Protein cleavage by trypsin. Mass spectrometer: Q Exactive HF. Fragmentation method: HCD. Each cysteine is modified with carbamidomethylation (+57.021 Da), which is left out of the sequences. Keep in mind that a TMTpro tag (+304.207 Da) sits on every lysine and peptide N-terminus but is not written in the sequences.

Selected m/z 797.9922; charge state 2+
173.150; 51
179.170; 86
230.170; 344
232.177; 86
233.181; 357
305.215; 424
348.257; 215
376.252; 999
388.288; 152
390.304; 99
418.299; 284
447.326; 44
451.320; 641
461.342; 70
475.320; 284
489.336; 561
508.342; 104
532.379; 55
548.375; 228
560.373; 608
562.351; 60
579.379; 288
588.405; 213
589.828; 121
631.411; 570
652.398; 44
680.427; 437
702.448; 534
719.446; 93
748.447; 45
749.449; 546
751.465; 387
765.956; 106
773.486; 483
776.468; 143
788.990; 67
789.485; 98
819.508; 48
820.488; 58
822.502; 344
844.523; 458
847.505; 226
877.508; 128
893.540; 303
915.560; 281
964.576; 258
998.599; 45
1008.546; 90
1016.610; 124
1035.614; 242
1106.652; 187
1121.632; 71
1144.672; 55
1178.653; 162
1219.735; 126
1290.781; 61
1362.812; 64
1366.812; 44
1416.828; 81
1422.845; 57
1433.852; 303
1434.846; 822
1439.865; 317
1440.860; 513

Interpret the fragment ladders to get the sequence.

Since the precursor at m/z 797.9922 has charge 2+, its neutral mass is 1593.970 Da.

y-ion ladder, read starting at the C-terminus, from H2O plus a proton (19.018):
y1 451.320: +432.302 = K(+304.21)
y2 579.379: +128.059 = Q
y3 680.427: +101.048 = T
y4 751.465: +71.038 = A
y5 822.502: +71.037 = A
y6 893.540: +71.038 = A
y7 964.576: +71.036 = A
y8 1035.614: +71.038 = A
y9 1106.652: +71.038 = A
y10 1219.735: +113.083 = L/I
Beyond the last y ion, up to the whole peptide (MH+): 375.24 = A with the terminal +304.21

b series read N-terminus first; origin at a proton (1.007):
b1 376.252: +375.245 = A with the terminal +304.21
b2 489.336: +113.084 = L/I
b3 560.373: +71.037 = A
b4 631.411: +71.038 = A
b5 702.448: +71.037 = A
b6 773.486: +71.038 = A
b7 844.523: +71.037 = A
b8 915.560: +71.037 = A
b9 1016.610: +101.050 = T
b10 1144.672: +128.062 = Q
MH+ minus water minus the last b ion: 432.29 = K(+304.21)

The assignment is ALAAAAAATQK, and calculation gives its mass as 1593.970 Da. The ladders do not distinguish L from I.

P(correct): 99%
Peak assignments: {"451.320": "y1 +K", "579.379": "y2 +Q", "680.427": "y3 +T", "751.465": "y4 +A", "822.502": "y5 +A", "893.540": "y6 +A", "964.576": "y7 +A", "1035.614": "y8 +A", "1106.652": "y9 +A", "1219.735": "y10 +L", "376.252": "b1 +A", "489.336": "b2 +L", "560.373": "b3 +A", "631.411": "b4 +A", "702.448": "b5 +A", "773.486": "b6 +A", "844.523": "b7 +A", "915.560": "b8 +A", "1016.610": "b9 +T", "1144.672": "b10 +Q", "562.351": "y2-NH3", "998.599": "b9-H2O", "348.257": "a1", "461.342": "a2", "532.379": "a3", "788.990": "prec-H2O²⁺", "789.485": "prec-NH3²⁺", "305.215": "intact tag"}